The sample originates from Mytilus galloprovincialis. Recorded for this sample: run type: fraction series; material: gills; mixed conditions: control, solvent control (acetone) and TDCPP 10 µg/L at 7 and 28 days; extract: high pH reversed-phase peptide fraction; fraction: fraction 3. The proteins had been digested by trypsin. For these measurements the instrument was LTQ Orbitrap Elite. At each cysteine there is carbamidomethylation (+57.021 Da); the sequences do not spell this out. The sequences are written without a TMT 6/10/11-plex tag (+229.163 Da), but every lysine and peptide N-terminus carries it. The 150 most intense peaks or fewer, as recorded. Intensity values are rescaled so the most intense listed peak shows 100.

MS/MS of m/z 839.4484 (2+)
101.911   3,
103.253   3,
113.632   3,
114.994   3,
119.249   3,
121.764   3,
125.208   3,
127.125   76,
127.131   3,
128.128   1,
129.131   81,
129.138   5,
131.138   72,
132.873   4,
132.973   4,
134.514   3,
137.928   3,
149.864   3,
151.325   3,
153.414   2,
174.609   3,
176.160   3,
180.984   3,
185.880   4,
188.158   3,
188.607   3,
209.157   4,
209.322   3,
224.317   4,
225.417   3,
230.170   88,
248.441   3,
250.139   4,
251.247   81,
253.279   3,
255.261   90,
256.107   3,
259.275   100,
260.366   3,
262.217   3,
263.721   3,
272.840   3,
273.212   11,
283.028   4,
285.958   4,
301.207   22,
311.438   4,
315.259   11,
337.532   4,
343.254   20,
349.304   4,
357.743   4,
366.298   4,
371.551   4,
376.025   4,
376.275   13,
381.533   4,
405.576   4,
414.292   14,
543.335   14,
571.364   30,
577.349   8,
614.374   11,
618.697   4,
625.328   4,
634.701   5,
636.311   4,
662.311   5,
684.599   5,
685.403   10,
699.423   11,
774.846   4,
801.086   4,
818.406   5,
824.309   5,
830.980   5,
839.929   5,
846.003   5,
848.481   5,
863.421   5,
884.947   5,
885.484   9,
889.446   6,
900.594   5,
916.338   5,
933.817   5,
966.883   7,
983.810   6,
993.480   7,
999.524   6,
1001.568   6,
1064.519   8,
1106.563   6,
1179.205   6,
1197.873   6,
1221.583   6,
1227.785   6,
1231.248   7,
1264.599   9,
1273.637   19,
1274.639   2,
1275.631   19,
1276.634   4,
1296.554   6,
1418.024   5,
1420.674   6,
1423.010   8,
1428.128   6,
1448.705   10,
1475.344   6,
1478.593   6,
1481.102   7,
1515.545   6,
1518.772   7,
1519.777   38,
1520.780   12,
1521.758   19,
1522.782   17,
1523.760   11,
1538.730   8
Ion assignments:
993.480: y(7)
1064.519: y(8)
1264.599: y(10)
301.207: b(1)
414.292: b(2)
543.335: b(3)
614.374: b(4)
685.403: b(5)
273.212: a(1)
230.170: cleaved tag
127.125: reporter ion
127.131: reporter ion
128.128: reporter ion
129.131: reporter ion
129.138: reporter ion
131.138: reporter ion
First choice: AIEAAGGKCDID 0.90
Precursor error: +0.8 ppm | Matched intensity: 32% | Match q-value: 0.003 | Order not fixed by the main ion series: G6-D12